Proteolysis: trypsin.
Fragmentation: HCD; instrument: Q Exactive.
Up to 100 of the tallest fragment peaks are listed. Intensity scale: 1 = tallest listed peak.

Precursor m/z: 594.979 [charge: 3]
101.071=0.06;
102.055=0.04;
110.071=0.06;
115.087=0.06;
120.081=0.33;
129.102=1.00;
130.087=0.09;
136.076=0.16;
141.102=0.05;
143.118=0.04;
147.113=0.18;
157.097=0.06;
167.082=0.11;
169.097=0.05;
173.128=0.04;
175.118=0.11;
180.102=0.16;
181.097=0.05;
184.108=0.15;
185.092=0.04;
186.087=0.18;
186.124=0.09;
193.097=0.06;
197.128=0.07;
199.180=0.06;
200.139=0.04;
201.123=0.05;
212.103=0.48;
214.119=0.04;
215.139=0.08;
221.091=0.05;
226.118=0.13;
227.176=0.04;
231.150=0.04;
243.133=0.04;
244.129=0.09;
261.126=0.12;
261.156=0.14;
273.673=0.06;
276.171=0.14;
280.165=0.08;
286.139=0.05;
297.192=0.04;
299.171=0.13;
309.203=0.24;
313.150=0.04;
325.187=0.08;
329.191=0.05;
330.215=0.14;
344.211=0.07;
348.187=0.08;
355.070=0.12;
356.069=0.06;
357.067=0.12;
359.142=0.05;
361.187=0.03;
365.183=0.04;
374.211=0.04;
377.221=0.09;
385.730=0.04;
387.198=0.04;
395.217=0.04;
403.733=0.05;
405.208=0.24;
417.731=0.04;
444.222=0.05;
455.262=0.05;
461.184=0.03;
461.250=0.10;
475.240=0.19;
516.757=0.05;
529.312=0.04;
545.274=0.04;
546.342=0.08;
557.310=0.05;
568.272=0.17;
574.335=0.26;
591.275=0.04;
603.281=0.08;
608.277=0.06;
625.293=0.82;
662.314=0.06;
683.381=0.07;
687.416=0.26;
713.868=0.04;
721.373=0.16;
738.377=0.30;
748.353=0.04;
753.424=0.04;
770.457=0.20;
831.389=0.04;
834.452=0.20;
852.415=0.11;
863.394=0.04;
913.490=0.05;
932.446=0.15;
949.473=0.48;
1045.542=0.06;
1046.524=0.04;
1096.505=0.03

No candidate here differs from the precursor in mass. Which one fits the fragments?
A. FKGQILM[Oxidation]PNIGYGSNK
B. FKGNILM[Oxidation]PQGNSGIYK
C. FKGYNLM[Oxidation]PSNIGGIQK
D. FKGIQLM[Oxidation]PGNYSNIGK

Final answer: A, FKGQILM[Oxidation]PNIGYGSNK. b and y ions matched to peaks: 20 for A, 4 for B, 2 for C and 11 for D.

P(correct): 99%
Peak identities: 101.071 (imm(Q)); 120.081 (imm(F)); 129.102 (y1-18); 130.087 (y1-17); 136.076 (imm(Y)); 147.113 (y1); 184.108 (int. PN-28); 186.087 (int. GQ); 186.124 (int. KG); 193.097 (int. GY-28); 199.180 (int. IL-28); 212.103 (int. PN); 221.091 (int. GY); 227.176 (int. IL); 244.129 (y2-17); 261.126 (int. LM[Oxidation]); 261.156 (y2); 276.171 (b2); 299.171 (int. GQI); 313.150 (y6^2); 325.187 (int. PNI); 344.211 (b6^2); 348.187 (y3); 374.211 (int. ILM[Oxidation]); 387.198 (y4-18); 405.208 (y4); 417.731 (b7^2); 444.222 (b4-17); 461.250 (b4); 475.240 (y9^2); 545.274 (int. PNIGY); 546.342 (a5); 557.310 (b5-17); 568.272 (y5); 574.335 (b5); 625.293 (y6); 687.416 (b6); 738.377 (y7); 770.457 (b7-64); 834.452 (b7); 852.415 (y8); 913.490 (b8-18); 932.446 (y9-17); 949.473 (y9); 1045.542 (b9); 1096.505 (y10)